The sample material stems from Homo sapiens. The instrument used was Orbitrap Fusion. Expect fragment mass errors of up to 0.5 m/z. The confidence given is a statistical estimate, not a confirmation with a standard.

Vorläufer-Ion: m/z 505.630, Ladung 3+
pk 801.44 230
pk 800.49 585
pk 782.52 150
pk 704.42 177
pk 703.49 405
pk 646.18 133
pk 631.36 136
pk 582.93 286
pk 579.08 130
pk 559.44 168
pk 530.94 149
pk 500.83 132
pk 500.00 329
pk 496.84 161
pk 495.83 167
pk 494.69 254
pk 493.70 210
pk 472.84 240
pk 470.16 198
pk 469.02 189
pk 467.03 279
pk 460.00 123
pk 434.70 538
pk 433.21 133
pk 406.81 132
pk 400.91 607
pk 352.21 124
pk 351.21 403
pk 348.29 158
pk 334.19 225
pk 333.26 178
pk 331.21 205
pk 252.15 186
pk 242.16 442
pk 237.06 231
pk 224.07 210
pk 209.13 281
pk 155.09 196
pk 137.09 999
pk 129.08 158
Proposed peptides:
#1 VNHVEK(+8)PPK(+8)VESK(+8): 0.99
Modified residues: a heavy SILAC label on K6, a heavy SILAC label on K9 and a heavy SILAC label on K13
Matched intensity: 66%
Cleavages seen: 9 of 12
Neutral mass: 1513.868 Da
Order not shown by the fragments: V4-E5, P8-K9, V10-E11
Matched peaks:
pk 801.44 230 [y7 M+1]
pk 800.49 585 [y7]
pk 782.52 150 [y7-H2O]
pk 704.42 177 [y6 M+1]
pk 703.49 405 [y6]
pk 646.18 133 [n/a]
pk 631.36 136 [n/a]
pk 582.93 286 [y10^2]
pk 579.08 130 [n/a]
pk 559.44 168 [n/a]
pk 530.94 149 [n/a]
pk 500.83 132 [n/a]
pk 500.00 329 [precursor-H2O^3]
pk 496.84 161 [n/a]
pk 495.83 167 [n/a]
pk 494.69 254 [n/a]
pk 493.70 210 [n/a]
pk 472.84 240 [y12^3]
pk 470.16 198 [y4]
pk 469.02 189 [y8^2]
pk 467.03 279 [n/a]
pk 460.00 123 [y8-H2O^2]
pk 434.70 538 [y11^3]
pk 433.21 133 [b4-NH3]
pk 406.81 132 [b7^2]
pk 400.91 607 [y7^2]
pk 352.21 124 [n/a]
pk 351.21 403 [b3]
pk 348.29 158 [n/a]
pk 334.19 225 [b3-NH3]
pk 333.26 178 [b3-H2O]
pk 331.21 205 [n/a]
pk 252.15 186 [n/a]
pk 242.16 442 [y2]
pk 237.06 231 [n/a]
pk 224.07 210 [n/a]
pk 209.13 281 [n/a]
pk 155.09 196 [y1]
pk 137.09 999 [y1-H2O]
pk 129.08 158 [n/a]